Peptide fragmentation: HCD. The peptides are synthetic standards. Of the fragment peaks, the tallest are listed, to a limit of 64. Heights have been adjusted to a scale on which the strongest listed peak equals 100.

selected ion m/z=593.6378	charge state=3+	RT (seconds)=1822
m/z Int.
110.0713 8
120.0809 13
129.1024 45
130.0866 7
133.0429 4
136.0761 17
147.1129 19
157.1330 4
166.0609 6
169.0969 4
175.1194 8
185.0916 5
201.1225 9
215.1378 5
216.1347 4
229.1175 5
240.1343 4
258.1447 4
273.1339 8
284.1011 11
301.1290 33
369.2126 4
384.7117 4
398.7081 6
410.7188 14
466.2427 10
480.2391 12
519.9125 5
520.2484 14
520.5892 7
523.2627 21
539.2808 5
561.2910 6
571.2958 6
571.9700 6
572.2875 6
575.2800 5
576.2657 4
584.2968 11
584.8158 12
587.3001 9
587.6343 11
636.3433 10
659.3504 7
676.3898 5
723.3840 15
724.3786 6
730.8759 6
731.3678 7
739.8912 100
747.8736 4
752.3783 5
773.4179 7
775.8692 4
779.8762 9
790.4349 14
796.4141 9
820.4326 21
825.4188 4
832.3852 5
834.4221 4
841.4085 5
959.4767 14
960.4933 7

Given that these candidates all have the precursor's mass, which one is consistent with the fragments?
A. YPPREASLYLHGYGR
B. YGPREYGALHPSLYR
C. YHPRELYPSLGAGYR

C; YHPRELYPSLGAGYR.

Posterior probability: 99%
Identified fragments: 739.8912 is y13^2, 301.1290 is b2, 523.2627 is y5, 820.4326 is y8, 136.0761 is imm. Y, 723.3840 is y7, 410.7188 is y8^2, 520.2484 is b8-NH3^2, 959.4767 is b7, 480.2391 is b7^2, 587.6343 is parent-H2O^3, 466.2427 is y4, 636.3433 is y6, 201.1225 is int(SL), 796.4141 is b6, 273.1339 is a2, 175.1194 is y1, 110.0713 is imm. H, 731.3678 is y13-NH3^2, 659.3504 is int(PRELY), 730.8759 is y13-H2O^2, 572.2875 is b9^2, 398.7081 is b6^2, 539.2808 is y14^3, 185.0916 is int(PS), 240.1343 is int(SLG-H2O), 258.1447 is int(SLG)